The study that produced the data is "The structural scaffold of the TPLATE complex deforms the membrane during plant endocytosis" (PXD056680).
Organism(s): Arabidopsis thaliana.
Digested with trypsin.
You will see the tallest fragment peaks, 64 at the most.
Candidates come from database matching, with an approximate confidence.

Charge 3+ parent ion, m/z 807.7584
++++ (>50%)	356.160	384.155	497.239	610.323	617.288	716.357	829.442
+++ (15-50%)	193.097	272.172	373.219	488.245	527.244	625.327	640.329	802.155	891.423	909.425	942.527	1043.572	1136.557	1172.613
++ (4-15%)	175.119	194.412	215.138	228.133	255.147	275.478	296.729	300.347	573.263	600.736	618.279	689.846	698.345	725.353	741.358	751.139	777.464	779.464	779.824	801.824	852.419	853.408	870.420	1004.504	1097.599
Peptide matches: {"[+57.0215]-YYILPDSLNLETLLVEDTPR": "70%"}
Measured neutral mass: 2420.253 Da
Peak assignments:
175.119  y1 +R
272.172  y2 +P
373.219  y3 +T
488.245  y4 +D
617.288  y5 +E
716.357  y6 +V
829.442  y7 +L
942.527  y8 +L
1043.572  y9 +T
1172.613  y10 +E
384.155  b2 +[+57.0215]-YY
497.239  b3 +I
610.323  b4 +L
1136.557  b9
255.147  y2-NH3
698.345  y6-H2O
891.423  b7-H2O
1004.504  b8-H2O
193.097  a1
356.160  a2
215.138  int(TL)
228.133  int(LN)
527.244  int(PDSLN)
640.329  int(PDSLNL)